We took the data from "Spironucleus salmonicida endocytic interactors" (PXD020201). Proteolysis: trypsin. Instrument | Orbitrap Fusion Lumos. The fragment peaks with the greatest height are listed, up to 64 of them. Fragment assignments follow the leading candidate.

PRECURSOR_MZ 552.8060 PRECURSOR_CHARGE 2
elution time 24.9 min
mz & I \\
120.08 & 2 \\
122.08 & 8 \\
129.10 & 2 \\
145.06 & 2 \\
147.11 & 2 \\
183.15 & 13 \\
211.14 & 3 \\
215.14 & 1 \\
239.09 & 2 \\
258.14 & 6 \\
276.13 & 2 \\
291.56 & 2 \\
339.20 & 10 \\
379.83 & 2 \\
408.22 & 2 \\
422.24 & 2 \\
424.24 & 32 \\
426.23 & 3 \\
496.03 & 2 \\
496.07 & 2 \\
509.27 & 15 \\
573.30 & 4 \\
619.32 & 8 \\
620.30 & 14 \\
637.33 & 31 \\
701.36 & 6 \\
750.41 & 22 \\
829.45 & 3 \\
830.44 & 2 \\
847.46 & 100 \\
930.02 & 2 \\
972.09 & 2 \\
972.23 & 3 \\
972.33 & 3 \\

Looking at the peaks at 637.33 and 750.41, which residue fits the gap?
Measured gap 113.08 versus residue mass 113.08: a match to leucine or isoleucine (L/I).

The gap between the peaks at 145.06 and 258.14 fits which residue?
Difference 113.08, in line with leucine or isoleucine (L/I) (residue mass 113.08).

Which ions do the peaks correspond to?
y1+ at 147.11 | y3+ at 422.24 | y4+ at 509.27 | y5+ at 637.33 | y6+ at 750.41 | y7+ at 847.46 | y7++ at 424.24 | b2+ at 145.06 | b3+ at 258.14 | b8+ at 830.44 | y1-H2O+ at 129.10 | y5-H2O+ at 619.32 | y5-NH3+ at 620.30 | y7-H2O+ at 829.45 | int LP-CO at 183.15 | int LP at 211.14 | int FQ at 276.13 | int PIQ at 339.20 | int PIQS at 426.23 | int PIQSF at 573.30 | int PIQSFQ at 701.36 | immonium F at 120.08

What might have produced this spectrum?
{"SGLPIQSFQK": "secure, 99%"}

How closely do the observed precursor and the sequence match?
The calculated m/z comes out at 552.8060, for an error of -0.1 ppm.

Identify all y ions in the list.
y1, y3, y4, y5, y6 and y7.

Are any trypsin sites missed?
No, none.